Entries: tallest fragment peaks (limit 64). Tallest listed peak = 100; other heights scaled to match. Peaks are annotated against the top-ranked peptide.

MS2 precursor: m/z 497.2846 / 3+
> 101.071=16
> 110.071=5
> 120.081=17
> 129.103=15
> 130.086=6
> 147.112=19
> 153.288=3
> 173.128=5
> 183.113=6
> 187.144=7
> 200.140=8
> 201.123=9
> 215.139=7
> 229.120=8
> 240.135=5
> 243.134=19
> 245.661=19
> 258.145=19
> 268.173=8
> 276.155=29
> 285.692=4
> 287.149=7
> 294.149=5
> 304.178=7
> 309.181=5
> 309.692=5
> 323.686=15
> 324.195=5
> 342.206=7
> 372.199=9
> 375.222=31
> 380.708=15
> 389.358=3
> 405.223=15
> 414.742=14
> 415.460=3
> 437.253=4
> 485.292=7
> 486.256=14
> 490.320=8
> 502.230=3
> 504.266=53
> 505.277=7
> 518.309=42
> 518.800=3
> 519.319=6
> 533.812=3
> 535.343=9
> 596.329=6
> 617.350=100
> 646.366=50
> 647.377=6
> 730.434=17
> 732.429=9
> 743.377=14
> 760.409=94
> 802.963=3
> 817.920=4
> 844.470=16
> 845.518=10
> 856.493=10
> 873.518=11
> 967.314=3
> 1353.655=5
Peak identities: 147.112 [y1 +K]; 276.155 [y2 +E]; 375.222 [y3 +V]; 504.266 [y4 +E]; 617.350 [y5 +L]; 309.181 [y5^2]; 730.434 [y6 +I]; 844.470 [y7 +N]; 304.178 [b2 +FR]; 405.223 [b3 +T]; 518.309 [b4 +L]; 646.366 [b5 +Q]; 323.686 [b5^2]; 760.409 [b6 +N]; 380.708 [b6^2]; 437.253 [b7^2 +I]; 129.103 [y1-H2O]; 130.086 [y1-NH3]; 258.145 [y2-H2O]; 486.256 [y4-H2O]; 287.149 [b2-NH3]; 743.377 [b6-NH3]; 372.199 [b6-NH3^2]; 187.144 [int TL-CO]; 201.123 [int EV-CO]; 215.139 [int TL]; 229.120 [int EV]; 243.134 [int LE]; 101.071 [Imm-Q]; 120.081 [Imm-F]
Leading candidate: FRTLQNILEVEK
Assignment confidence: 0.99
Mods: none; Calculated monoisotopic mass: 1488.8300 Da; Order taken from the database: F1-R2

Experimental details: The sample was obtained from Homo sapiens. Digest: trypsin. Method used for fragmentation: HCD.